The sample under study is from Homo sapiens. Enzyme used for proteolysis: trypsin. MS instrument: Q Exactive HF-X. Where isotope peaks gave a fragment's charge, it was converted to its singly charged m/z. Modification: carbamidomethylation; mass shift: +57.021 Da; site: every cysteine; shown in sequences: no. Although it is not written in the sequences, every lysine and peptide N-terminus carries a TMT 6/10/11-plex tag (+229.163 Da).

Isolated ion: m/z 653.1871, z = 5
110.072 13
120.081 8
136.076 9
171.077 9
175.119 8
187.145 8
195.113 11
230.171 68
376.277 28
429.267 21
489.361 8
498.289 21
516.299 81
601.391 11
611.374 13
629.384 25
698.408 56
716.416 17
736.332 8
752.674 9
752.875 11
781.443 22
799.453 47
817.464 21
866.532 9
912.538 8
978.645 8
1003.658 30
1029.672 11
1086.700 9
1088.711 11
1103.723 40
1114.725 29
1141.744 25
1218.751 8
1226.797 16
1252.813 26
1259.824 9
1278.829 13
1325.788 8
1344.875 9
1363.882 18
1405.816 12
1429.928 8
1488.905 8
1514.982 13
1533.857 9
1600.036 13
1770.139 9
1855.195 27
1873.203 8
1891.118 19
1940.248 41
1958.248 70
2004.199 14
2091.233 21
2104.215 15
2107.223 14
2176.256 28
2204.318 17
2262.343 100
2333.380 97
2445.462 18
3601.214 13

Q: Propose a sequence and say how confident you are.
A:
* AGASISTLAGLSLKEGEDQKEIK (99%)

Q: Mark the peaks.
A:
| m/z | ion |
|---|---|
| 230.171 | intact tag |
| 376.277 | y1 |
| 429.267 | b3 |
| 489.361 | y2 |
| 498.289 | b4-H2O |
| 516.299 | b4 |
| 601.391 | a5 |
| 611.374 | b5-H2O |
| 629.384 | b5 |
| 698.408 | b6-H2O |
| 716.416 | b6 |
| 799.453 | b7-H2O |
| 817.464 | b7 |
| 912.538 | b8-H2O |
| 1086.700 | y5-NH3 |
| 1103.723 | y5 |
| 1218.751 | y6 |
| 1533.857 | y9 |
| 1891.118 | y10 |
| 2004.199 | y11 |
| 2091.233 | y12 |
| 2204.318 | y13 |
| 2445.462 | y16 |

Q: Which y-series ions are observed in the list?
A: y1, y2, y5, y6, y9, y10, y11, y12, y13 and y16.

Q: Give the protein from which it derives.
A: Dynactin subunit 4 (DCTN4, Q9UJW0), residues 193 to 215.

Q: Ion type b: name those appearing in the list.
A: b3, b4, b5, b6 and b7.

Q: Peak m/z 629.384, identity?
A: That peak, m/z 629.384, is b5: the first 5 residues (AGASI), charge 1+.